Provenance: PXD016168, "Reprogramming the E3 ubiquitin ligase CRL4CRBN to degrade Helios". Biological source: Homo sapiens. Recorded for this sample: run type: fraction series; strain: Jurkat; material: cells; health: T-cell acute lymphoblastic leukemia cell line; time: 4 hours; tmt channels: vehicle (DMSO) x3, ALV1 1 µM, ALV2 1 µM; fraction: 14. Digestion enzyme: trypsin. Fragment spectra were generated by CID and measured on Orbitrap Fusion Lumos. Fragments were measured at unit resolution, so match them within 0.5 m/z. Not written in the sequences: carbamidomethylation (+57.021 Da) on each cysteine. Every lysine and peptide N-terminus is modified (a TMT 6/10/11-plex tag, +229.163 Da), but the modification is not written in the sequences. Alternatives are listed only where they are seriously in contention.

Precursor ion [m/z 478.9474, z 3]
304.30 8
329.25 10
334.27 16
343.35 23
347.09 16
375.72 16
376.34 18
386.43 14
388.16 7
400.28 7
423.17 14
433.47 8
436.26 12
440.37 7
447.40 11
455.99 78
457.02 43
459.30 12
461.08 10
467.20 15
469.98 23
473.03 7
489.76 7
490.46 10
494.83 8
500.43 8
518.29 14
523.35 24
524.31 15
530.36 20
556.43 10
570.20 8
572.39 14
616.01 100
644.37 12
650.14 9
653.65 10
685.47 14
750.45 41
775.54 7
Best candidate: LQTINLSFNR (confidence 99%)
Monoisotopic mass: 1433.8194 Da; Mass error: +0.7 ppm; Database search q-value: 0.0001; Order not fixed by the main ion series: Q2-T3, F8-R10
Fragment assignments: {"b1": 343.35, "y6^2": 375.72, "b5^2": 400.28, "y3": 436.26, "precursor-18^3": 473.03, "b7^2": 500.43, "y4": 523.35, "b3": 572.39, "b4": 685.47, "y6": 750.45}